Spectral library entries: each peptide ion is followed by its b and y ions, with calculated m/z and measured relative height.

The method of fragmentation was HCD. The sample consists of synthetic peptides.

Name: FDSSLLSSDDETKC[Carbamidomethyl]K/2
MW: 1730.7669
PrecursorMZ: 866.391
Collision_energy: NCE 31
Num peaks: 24
147.113 3 y1
263.103 18 b2
307.143 18 y2
350.135 10 b3
435.238 9 y3
437.167 6 b4
535.227 3 y9 2+
536.286 9 y4
550.251 15 b5
591.769 7 y10 2+
648.311 6 y11 2+
663.335 6 b6
665.329 9 y5
691.827 9 y12 2+
735.343 25 y13 2+
780.356 10 y6
792.857 7 y14 2+
895.383 10 y7
982.415 31 y8
1069.447 100 y9
1182.531 63 y10
1295.615 12 y11
1382.647 6 y12
1469.679 4 y13

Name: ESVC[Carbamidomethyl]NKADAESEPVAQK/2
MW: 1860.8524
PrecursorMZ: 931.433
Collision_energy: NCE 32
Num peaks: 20
147.113 18 y1
217.082 9 b2
275.171 24 y2
346.208 68 y3
445.277 6 y4
542.330 100 y5
758.404 18 y7
773.862 21 y14 2+
789.356 18 b7
887.447 6 y8
904.383 18 b8
958.484 29 y9
975.420 6 b9
1073.511 35 y10
1104.463 15 b10
1144.548 53 y11
1272.643 9 y12
1320.537 24 b12
1386.686 15 y13
1516.658 6 b14

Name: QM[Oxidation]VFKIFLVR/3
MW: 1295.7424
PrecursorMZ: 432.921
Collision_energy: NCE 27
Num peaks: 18
175.119 12 y1
194.139 2 y3 2+
267.674 10 y4 2+
274.187 21 y2
276.101 4 b2
324.216 3 y5 2+
375.170 4 b3
387.271 59 y3
388.263 28 y6 2+
461.797 20 y7 2+
511.331 29 y8 2+
522.238 3 b4
534.340 100 y4
584.849 6 y9 2+
647.424 43 y5
650.333 2 b5
775.519 11 y6
922.587 2 y7

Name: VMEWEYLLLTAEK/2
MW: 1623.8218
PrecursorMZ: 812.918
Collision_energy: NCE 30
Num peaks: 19
147.113 10 y1
231.116 95 b2
276.155 11 y2
337.708 2 y6 2+
347.193 25 y3
360.159 62 b3
448.240 70 y4
546.238 11 b4
561.324 57 y5
633.342 5 y10 2+
674.408 65 y6
675.281 11 b5
787.492 59 y7
838.344 5 b6
950.556 100 y8
1079.598 79 y9
1265.678 73 y10
1394.720 52 y11
1525.761 5 y12